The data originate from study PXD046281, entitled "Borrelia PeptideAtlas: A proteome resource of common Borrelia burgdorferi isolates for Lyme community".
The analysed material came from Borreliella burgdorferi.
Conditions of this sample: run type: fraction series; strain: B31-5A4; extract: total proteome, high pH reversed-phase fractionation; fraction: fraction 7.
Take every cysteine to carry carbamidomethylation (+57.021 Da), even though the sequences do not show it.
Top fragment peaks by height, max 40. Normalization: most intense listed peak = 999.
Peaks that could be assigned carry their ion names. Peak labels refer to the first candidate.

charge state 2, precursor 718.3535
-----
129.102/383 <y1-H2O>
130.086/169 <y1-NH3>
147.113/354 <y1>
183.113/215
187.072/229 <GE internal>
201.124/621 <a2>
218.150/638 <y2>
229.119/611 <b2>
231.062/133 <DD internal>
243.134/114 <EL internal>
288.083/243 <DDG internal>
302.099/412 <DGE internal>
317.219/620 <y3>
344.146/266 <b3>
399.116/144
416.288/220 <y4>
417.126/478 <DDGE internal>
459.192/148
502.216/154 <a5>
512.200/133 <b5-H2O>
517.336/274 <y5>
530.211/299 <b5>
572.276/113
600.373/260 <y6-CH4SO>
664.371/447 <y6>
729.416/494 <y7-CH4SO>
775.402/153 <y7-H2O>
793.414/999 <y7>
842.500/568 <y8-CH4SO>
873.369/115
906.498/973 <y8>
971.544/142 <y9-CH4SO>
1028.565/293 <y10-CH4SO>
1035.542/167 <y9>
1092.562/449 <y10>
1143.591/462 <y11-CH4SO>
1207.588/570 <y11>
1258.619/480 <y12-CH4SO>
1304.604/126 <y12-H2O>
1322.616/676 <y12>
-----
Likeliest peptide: IDDGELEM[+15.9949]TVVAK (confidence 99%)
Theoretical neutral mass: 1434.6912 Da; Share of listed intensity explained: 95%; Bond coverage: 12 of 12